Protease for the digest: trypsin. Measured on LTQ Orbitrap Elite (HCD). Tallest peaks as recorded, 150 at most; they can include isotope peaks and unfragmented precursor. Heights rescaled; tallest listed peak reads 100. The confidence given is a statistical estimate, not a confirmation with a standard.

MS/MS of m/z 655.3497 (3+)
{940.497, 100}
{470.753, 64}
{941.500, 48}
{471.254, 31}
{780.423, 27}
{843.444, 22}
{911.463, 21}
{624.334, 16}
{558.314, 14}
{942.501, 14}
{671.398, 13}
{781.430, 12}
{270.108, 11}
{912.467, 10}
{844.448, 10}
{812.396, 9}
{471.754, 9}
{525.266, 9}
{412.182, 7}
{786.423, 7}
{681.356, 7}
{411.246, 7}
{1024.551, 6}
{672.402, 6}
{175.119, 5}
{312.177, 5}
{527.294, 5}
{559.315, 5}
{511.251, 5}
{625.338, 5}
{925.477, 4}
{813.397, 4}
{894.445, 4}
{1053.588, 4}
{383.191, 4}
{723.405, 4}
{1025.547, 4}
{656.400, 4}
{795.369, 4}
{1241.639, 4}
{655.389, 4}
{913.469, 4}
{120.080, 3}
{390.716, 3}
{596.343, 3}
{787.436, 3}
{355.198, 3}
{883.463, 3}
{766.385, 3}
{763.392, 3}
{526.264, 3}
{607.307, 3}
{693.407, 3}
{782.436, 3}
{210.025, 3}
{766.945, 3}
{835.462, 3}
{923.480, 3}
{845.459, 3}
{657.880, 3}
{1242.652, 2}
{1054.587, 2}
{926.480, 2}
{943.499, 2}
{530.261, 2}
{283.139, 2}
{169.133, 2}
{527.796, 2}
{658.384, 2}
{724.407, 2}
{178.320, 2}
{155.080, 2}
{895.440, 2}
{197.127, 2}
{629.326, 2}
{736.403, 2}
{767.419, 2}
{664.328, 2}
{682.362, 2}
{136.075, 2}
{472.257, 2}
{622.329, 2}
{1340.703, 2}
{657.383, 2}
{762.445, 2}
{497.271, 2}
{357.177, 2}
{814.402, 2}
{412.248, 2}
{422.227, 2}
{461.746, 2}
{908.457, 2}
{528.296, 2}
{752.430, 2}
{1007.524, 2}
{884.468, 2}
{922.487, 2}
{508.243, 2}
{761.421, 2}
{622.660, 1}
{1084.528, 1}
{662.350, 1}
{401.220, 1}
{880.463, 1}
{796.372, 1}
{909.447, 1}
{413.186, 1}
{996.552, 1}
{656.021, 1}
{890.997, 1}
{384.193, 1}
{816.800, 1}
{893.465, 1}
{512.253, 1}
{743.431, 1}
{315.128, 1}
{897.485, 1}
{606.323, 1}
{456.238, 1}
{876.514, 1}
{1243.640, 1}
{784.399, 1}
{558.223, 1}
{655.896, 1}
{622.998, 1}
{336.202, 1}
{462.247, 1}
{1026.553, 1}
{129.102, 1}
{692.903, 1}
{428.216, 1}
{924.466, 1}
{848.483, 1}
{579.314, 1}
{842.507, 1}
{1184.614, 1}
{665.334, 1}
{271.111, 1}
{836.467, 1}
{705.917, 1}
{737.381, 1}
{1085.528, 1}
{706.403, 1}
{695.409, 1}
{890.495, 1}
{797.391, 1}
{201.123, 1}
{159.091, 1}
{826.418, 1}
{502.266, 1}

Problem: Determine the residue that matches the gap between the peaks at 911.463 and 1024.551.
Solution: The gap amounts to 113.088; the matching residue is leucine or isoleucine (L/I) at residue mass 113.084.

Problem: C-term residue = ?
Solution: R (arginine).

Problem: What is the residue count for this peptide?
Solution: The peptide has 18 residues.

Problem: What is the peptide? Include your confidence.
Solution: VPANEIVGMLPGDLFVHR (near certain)

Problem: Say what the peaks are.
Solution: 940.497 = y8 | 470.753 = y8++ | 941.500 = y8 isotope | 471.254 = y8++ isotope | 780.423 = b8 | 843.444 = y7 | 911.463 = b9 | 624.334 = b6 | 558.314 = y4 | 942.501 = y8 2nd isotope | 671.398 = y5 | 781.430 = b8 isotope | 270.108 = int. PGD | 912.467 = b9 isotope | 844.448 = y7 isotope | 471.754 = y8++ 2nd isotope | 525.266 = int. PANEI | 412.182 = int. PANE | 786.423 = y6 | 411.246 = y3 | 1024.551 = b10 | 672.402 = y5 isotope | 175.119 = y1 | 312.177 = y2 | 527.294 = y9++ | 559.315 = y4 isotope | 511.251 = b5 | 625.338 = b6 isotope | 894.445 = b9-NH3 | 1053.588 = y9 | 383.191 = int. LPGD | 723.405 = b7 | 1025.547 = b10 isotope | 1241.639 = y11 | 913.469 = b9 2nd isotope | 120.080 = immonium F | 596.343 = a6 | 883.463 = a9 | 763.392 = b8-NH3 | 526.264 = int. PANEI isotope | 607.307 = b6-NH3 | 782.436 = b8 2nd isotope | 1242.652 = y11 isotope | 1054.587 = y9 isotope | 943.499 = y8 3rd isotope | 530.261 = int. PGDLF | 283.139 = int. PAN | 169.133 = a2 | 527.796 = y9++ isotope | 724.407 = b7 isotope | 155.080 = int. PG | 197.127 = b2 | 629.326 = int. PGDLFV | 472.257 = y8++ 3rd isotope | 622.329 = y17+++ | 1340.703 = y12 | 357.177 = int. NEI | 412.248 = y3 isotope | 422.227 = y7++ | 461.746 = y8-H2O++ | 528.296 = y9++ 2nd isotope | 752.430 = a8 | 1007.524 = b10-NH3 | 884.468 = a9 isotope | 922.487 = y8-H2O | 622.660 = y17+++ isotope | 662.350 = y12-NH3++ | 401.220 = int. IVGM | 413.186 = int. PANE isotope | 996.552 = a10 | 384.193 = int. LPGD isotope | 512.253 = b5 isotope | 315.128 = int. ANE | 606.323 = b6-H2O | 622.998 = y17+++ 2nd isotope | 336.202 = y5++ | 462.247 = y8-H2O++ isotope | 1026.553 = b10 2nd isotope | 428.216 = int. ANEI | 924.466 = y17-NH3++ | 1184.614 = y10 | 271.111 = int. PGD isotope | 695.409 = a7 | 826.418 = y7-NH3